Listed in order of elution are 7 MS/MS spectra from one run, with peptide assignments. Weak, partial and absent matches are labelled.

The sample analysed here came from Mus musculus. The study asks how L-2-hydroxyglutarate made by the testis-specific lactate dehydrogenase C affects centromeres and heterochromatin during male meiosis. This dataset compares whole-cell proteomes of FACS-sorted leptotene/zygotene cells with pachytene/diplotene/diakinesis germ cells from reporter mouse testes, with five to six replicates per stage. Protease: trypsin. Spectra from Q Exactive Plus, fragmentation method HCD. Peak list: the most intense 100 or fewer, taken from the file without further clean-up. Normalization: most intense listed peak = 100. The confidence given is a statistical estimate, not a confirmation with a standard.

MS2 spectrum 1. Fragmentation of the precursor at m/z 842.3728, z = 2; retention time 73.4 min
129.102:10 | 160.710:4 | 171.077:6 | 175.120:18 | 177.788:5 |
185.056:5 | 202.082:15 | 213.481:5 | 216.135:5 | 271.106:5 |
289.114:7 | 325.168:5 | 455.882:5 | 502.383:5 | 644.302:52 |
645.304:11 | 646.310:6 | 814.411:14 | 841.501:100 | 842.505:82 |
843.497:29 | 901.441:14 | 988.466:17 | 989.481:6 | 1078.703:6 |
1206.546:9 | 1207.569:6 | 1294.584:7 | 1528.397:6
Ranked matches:
1. SNSTSSMSSGLPEQDR isolated at M+1 (confidence 99%)
Peak annotations: 175.120 y_1+, 644.302 y_5+, 814.411 y_7+, 901.441 y_8+, 988.466 y_9+, 1206.546 y_11+, 202.082 b_2+, 289.114 b_3+, 185.056 b_2-NH3+, 271.106 b_3-H2O+, 645.304 y_5+ isotope, 646.310 y_5+ 2nd isotope

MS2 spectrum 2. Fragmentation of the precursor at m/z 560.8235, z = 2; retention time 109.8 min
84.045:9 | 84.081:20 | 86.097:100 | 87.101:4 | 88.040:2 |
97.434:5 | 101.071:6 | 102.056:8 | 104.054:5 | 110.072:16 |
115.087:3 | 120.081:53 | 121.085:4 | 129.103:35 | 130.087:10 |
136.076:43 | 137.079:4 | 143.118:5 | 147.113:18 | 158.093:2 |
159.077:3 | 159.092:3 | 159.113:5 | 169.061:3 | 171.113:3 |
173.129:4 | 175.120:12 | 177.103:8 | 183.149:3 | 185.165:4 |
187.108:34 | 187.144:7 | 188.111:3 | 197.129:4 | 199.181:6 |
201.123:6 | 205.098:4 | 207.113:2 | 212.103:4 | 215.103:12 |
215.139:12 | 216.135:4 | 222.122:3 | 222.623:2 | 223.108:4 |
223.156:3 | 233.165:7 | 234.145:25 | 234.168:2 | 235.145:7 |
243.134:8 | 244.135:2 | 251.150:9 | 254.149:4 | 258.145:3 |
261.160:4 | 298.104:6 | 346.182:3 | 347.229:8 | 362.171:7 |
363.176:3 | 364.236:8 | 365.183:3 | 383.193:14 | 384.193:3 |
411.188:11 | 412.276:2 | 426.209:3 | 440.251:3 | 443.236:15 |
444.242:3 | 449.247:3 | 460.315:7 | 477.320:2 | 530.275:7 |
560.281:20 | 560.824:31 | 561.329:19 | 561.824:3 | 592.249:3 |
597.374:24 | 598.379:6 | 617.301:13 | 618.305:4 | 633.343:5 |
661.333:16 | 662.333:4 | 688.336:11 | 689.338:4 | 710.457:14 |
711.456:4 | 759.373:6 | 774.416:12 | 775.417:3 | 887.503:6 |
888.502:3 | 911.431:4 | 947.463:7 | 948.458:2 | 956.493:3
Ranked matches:
1. EGE[-18.0106]IIHLISK (confidence 50%)
2. E[-18.0106]GEIIHLISK (confidence 35%)
Peak annotations (top candidate): 147.113 y_1+, 234.145 y_2+, 347.229 y_3+, 460.315 y_4+, 597.374 y_5+, 710.457 y_6+, 412.276 y_7++, 298.104 b_3+, 411.188 b_4+, 661.333 b_6+, 774.416 b_7+, 887.503 b_8+, 129.103 y_1-H2O+, 130.087 y_1-NH3+, 216.135 y_2-H2O+, 169.061 b_2-H2O+, 102.056 a_1+, 159.077 a_2+, 383.193 a_4+, 560.824 precursor++, 364.236 int. IIH, 477.320 int. IIHL, 84.045 imm E-H2O, 84.081 imm K-NH3, 86.097 imm L/I, 110.072 imm H, 87.101 imm L/I isotope, 384.193 a_4+ isotope, 561.329 precursor++ isotope, 598.379 y_5+ isotope, 662.333 b_6+ isotope, 711.456 y_6+ isotope, 775.417 b_7+ isotope, 888.502 b_8+ isotope

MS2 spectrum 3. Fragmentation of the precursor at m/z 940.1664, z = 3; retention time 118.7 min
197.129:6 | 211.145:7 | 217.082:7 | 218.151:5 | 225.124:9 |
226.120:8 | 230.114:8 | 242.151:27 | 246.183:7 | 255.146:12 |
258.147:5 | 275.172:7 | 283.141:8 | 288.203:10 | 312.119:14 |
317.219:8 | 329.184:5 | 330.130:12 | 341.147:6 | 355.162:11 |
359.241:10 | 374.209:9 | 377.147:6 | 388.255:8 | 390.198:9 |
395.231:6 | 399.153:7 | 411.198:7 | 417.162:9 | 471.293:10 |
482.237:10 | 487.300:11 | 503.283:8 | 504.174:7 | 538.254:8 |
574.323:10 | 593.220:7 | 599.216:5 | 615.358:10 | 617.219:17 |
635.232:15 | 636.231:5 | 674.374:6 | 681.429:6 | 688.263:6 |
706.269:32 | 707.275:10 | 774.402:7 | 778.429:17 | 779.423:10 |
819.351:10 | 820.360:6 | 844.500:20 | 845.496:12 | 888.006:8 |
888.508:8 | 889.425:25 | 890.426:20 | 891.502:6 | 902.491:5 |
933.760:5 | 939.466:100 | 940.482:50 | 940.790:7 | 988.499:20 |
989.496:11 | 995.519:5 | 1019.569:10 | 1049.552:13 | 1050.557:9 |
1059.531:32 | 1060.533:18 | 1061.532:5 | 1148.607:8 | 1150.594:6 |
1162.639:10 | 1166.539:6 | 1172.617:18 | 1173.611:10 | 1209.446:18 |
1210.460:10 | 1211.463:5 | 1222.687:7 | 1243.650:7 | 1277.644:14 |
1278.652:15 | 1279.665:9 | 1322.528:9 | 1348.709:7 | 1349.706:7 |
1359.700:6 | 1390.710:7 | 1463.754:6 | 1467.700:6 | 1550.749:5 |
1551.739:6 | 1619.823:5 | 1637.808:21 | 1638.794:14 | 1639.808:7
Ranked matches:
1. KQLTPLYPQETQLEEQLYQQALR isolated at M+1 (confidence 95%)
Peak annotations: 288.203 y_2+, 359.241 y_3+, 487.300 y_4+, 615.358 y_5+, 778.429 y_6+, 891.502 y_7+, 1019.569 y_8+, 1148.607 y_9+, 1277.644 y_10+, 1390.710 y_11+, 1619.823 y_13+, 471.293 b_4+, 681.429 b_6+, 844.500 b_7+, 1278.652 y_10+ isotope, 1279.665 y_10+ 2nd isotope

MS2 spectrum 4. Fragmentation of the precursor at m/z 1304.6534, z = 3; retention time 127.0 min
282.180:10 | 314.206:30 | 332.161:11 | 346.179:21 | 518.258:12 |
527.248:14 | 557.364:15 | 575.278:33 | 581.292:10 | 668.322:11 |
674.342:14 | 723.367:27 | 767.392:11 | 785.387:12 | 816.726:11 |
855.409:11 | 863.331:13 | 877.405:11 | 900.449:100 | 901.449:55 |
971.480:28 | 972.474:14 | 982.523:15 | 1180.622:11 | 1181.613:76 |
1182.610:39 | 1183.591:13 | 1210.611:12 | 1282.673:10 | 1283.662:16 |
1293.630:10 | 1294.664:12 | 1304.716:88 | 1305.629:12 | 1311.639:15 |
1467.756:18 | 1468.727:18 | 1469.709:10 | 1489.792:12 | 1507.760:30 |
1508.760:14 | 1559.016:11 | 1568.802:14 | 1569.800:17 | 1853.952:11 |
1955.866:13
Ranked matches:
1. TLVVQDEPVGGDTPVPFTPYASATGQTPLAPEVGGAENK isolated at M+2 (confidence 65%)
2. TLVVQDEPVGGDTPVPFTPYASATGQ[+0.9840]TPLAPEVGGAENK isolated at M+1 (confidence 20%)
Peak annotations (top candidate): 518.258 y_5+, 575.278 y_6+, 674.342 y_7+, 900.449 y_9+, 971.480 y_10+, 1181.613 y_12+, 1282.673 y_13+, 1467.756 y_15+, 1568.802 y_16+, 314.206 b_3+, 1210.611 b_12+, 1311.639 b_13+, 1507.760 b_15+, 785.387 y_8-H2O+, 855.409 y_18-NH3++, 767.392 b_7-H2O+, 1293.630 b_13-H2O+, 282.180 int. PLA, 332.161 int. PYA, 346.179 int. PFT, 527.248 int. PVGGDT, 901.449 y_9+ isotope, 1182.610 y_12+ isotope, 1508.760 b_15+ isotope, 1569.800 y_16+ isotope

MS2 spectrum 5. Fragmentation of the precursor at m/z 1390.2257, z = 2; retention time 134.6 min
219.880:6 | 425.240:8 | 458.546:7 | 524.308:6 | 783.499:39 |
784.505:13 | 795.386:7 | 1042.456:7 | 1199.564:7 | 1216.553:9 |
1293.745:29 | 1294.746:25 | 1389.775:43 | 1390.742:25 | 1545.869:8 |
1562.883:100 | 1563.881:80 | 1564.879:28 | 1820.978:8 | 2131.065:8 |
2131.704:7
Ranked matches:
1. TFITSDFM[+15.9949]TGVPATPGNEIPVEVVLK isolated at M+1 (confidence 60%)
Peak annotations: 783.499 y_7+, 1293.745 y_12+, 1562.883 y_15+, 1216.553 b_11+, 1545.869 y_15-NH3+, 1042.456 b_9-H2O+, 425.240 int. PVEV, 524.308 int. PVEVV, 784.505 y_7+ isotope, 1294.746 y_12+ isotope, 1563.881 y_15+ isotope, 1564.879 y_15+ 2nd isotope

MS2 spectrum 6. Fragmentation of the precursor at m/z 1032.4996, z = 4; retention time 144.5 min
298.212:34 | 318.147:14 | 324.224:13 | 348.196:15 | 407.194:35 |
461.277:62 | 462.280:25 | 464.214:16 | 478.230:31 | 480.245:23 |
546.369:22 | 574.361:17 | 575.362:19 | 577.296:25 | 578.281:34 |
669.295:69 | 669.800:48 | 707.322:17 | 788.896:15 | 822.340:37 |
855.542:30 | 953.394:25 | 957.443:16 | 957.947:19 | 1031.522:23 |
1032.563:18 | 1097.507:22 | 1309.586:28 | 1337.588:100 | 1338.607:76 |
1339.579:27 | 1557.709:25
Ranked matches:
1. ALLYLPIAPEVEDPEENPYGPPPDAVPSSLMDEGASSEK isolated at M+3 (confidence 75%)
2. ALLYLPIAPEVEDPEEN[+0.9840]PYGPPPDAVPSSLMDEGASSEK isolated at M+2 (confidence 15%)
Peak annotations (top candidate): 578.281 y_6+, 707.322 y_7+, 822.340 y_8+, 953.394 y_9+, 1337.588 y_13+, 669.295 y_13++, 957.443 y_19++, 298.212 b_3+, 461.277 b_4+, 574.361 b_5+, 855.542 b_8+, 546.369 a_5+, 318.147 int. PYG, 407.194 int. PPPD, 478.230 int. PPPDA, 480.245 int. PPDAV, 577.296 int. PPPDAV, 462.280 b_4+ isotope, 575.362 b_5+ isotope, 669.800 y_13++ isotope, 957.947 y_19++ isotope

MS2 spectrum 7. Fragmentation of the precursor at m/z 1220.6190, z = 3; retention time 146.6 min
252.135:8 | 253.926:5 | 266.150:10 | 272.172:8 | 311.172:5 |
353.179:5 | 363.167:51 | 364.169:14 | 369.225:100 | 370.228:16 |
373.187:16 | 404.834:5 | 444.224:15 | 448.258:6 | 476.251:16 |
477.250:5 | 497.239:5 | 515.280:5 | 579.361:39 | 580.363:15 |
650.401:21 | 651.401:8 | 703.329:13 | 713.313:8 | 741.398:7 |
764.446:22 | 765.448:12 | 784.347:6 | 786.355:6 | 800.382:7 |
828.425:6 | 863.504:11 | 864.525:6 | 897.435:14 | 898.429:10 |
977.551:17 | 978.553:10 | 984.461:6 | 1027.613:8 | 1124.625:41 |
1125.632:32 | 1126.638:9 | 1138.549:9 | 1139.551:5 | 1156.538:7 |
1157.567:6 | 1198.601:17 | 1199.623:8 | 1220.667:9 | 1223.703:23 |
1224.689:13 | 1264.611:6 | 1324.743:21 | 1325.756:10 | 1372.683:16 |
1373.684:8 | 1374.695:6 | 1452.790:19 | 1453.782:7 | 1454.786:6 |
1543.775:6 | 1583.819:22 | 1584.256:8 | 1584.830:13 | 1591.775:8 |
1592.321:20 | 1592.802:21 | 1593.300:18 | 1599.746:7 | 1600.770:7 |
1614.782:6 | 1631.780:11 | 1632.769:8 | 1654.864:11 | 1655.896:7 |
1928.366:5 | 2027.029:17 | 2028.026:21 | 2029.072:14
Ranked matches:
1. SFQLPPASGSSEAISTAPFQAMQTVFNVNAPLPPR isolated at M+2 (confidence 70%)
2. SFQLPPASGSSEAISTAPFQ[+0.9840]AMQTVFNVNAPLPPR isolated at M+1 (confidence 25%)
Peak annotations (top candidate): 272.172 y_2+, 369.225 y_3+, 579.361 y_5+, 650.401 y_6+, 764.446 y_7+, 863.504 y_8+, 977.551 y_9+, 1124.625 y_10+, 1223.703 y_11+, 1324.743 y_12+, 1452.790 y_13+, 1583.819 y_14+, 1654.864 y_15+, 2027.029 y_18+, 1591.775 y_31++, 363.167 b_3+, 476.251 b_4+, 741.398 b_7+, 828.425 b_8+, 1372.683 b_14+, 1631.780 b_17+, 1614.782 b_17-NH3+, 448.258 a_4+, 266.150 int. PPA, 373.187 int. PFQ, 444.224 int. APFQ, 497.239 int. PPASGS, 703.329 int. PFQAMQ, 364.169 b_3+ isotope, 370.228 y_3+ isotope, 580.363 y_5+ isotope, 651.401 y_6+ isotope, 765.448 y_7+ isotope, 978.553 y_9+ isotope, 1125.632 y_10+ isotope, 1126.638 y_10+ 2nd isotope, 1325.756 y_12+ isotope, 1373.684 b_14+ isotope, 1374.695 b_14+ 2nd isotope, 1453.782 y_13+ isotope, 1454.786 y_13+ 2nd isotope, 1584.830 y_14+ isotope, 1632.769 b_17+ isotope, 2028.026 y_18+ isotope